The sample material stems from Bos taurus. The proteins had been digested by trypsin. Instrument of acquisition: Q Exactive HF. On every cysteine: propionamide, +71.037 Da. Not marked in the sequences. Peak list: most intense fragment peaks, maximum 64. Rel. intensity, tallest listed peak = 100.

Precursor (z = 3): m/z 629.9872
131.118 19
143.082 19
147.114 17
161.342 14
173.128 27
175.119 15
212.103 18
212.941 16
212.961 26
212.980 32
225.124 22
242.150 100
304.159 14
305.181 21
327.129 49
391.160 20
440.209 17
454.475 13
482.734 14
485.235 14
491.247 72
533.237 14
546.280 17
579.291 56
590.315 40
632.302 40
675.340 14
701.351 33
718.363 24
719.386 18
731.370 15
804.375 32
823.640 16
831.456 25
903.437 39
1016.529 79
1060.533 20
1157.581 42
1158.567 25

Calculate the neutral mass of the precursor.
1886.940 Da, found by subtracting 1.00728 from the m/z and multiplying the difference by 3.

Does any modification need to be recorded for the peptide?
Yes, as follows: deamidation on Q16.

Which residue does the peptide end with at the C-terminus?
Lysine, written K.

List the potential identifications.
AAVDAGFVPNDLQVGQ[Deamidated]TGK - fairly confident

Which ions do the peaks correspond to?
143.082 is b2; 147.114 is y1; 212.103 is int PN; 242.150 is b3; 305.181 is y3; 327.129 is int PND; 391.160 is int DAGF; 485.235 is b6; 491.247 is y5; 579.291 is y11²⁺; 590.315 is y6; 632.302 is b7; 701.351 is y7-NH3; 718.363 is y7; 731.370 is b8; 831.456 is y8; 1060.533 is y10; 1157.581 is y11

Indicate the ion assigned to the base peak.
mz=242.150; ion=b3; description=the first 3 residues (AAV), charge 1+